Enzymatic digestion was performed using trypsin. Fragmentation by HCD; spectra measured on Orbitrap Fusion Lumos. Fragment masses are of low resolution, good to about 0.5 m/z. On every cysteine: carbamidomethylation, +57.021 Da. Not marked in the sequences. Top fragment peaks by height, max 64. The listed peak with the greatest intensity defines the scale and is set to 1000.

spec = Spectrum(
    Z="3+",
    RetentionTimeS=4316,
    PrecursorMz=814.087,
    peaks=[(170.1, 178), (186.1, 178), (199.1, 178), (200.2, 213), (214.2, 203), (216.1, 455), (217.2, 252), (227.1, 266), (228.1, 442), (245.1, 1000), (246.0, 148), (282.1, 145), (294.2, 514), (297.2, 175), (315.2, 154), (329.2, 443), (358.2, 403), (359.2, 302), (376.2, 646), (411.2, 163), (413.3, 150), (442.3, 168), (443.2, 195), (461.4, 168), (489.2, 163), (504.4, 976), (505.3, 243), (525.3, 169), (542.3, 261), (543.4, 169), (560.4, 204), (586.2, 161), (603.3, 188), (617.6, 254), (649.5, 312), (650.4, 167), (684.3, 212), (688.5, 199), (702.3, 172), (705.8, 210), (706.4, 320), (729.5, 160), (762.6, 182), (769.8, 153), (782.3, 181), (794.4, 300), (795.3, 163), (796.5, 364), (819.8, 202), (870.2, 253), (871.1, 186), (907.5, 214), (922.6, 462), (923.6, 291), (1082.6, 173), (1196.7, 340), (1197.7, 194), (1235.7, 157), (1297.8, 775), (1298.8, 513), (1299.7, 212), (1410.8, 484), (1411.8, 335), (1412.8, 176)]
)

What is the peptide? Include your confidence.
1. EDMLNVTNIITNCPHALPIFK	secure, 99%

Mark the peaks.
227.1,b2-H2O
245.1,b2
294.2,y2
358.2,b3-H2O
376.2,b3
413.3,y7²⁺
489.2,b4
504.4,y4
505.3,y4 isotope
586.2,b5-NH3
603.3,b5
617.6,y5
649.5,y11²⁺
684.3,b6-H2O
688.5,y6
702.3,b6
762.6,y13²⁺
819.8,y14²⁺
870.2,y15²⁺
922.6,y8
923.6,y8 isotope
1082.6,y9
1196.7,y10
1197.7,y10 isotope
1297.8,y11
1298.8,y11 isotope
1410.8,y12
1411.8,y12 isotope

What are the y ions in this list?
y2, y4, y5, y6, y7, y8, y9, y10, y11, y12, y13, y14 and y15.

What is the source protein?
Uncharacterized protein (Tb10.6k15.1120, Q38A46), residues 45 to 65.

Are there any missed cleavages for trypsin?
Missed sites: 0.